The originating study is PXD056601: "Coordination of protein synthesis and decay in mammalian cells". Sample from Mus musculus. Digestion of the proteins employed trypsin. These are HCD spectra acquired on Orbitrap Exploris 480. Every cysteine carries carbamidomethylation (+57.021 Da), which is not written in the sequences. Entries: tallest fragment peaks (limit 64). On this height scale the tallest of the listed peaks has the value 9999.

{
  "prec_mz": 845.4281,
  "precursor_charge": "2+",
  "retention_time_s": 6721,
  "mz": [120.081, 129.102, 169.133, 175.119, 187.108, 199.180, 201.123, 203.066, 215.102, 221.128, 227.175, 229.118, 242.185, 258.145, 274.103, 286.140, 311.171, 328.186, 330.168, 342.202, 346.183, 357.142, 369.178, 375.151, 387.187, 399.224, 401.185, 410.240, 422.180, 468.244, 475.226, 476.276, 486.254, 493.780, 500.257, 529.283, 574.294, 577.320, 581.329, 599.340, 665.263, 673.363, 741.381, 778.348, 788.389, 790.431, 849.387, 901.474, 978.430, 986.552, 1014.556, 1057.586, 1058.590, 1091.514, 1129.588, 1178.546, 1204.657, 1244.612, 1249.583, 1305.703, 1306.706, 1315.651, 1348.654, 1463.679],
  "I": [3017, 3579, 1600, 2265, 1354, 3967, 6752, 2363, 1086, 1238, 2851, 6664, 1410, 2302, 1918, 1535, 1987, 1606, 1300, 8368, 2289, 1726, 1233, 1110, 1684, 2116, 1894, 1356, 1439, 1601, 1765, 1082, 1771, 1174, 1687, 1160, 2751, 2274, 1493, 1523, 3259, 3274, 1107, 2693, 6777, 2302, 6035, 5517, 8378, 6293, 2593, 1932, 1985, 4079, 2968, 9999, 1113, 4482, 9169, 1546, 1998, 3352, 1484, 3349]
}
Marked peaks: 175.12: y1 +R; 422.18: y3 +CS; 665.26: y5 +NE; 778.35: y6 +L; 849.39: y7 +A; 978.43: y8 +E; 1091.51: y9 +L; 1178.55: y10 +S; 1249.58: y11 +A; 1348.65: y12 +V; 1463.68: y13 +D; 227.18: b2 +IL; 342.20: b3 +D; 599.34: b6 +VAS; 581.33: b6-H2O; 199.18: a2; 258.15: internal VAS; 286.14: internal DVA; 328.19: internal LDV; 399.22: internal LDVA
Leading candidate: ILDVASLEALNECSR
Est. probability: 0.99
Modified residues: only the fixed ones
Molecular formula: C70H120N20O26S
Calculated monoisotopic mass: 1688.8403 Da
Mass error: +0.8 ppm
Backbone bonds with an ion: 11 of 14
From protein: Stalled ribosome sensor GCN1 (Gcn1, E9PVA8)
Location: 2635-2649
Taxon: Mus musculus
Precursor neutral mass: 1688.842 Da
Further peaks fit a co-eluting peptide: VETGVLKPGM[+15.9949]VVTFAPVNVTTEVK [z=3] - 229.12: b2; 330.17: b3; 387.19: b4; 486.25: b5; 577.32: y5; 790.43: y7; 986.55: y9; 1057.59: y10; 1204.66: y11; 1305.70: y12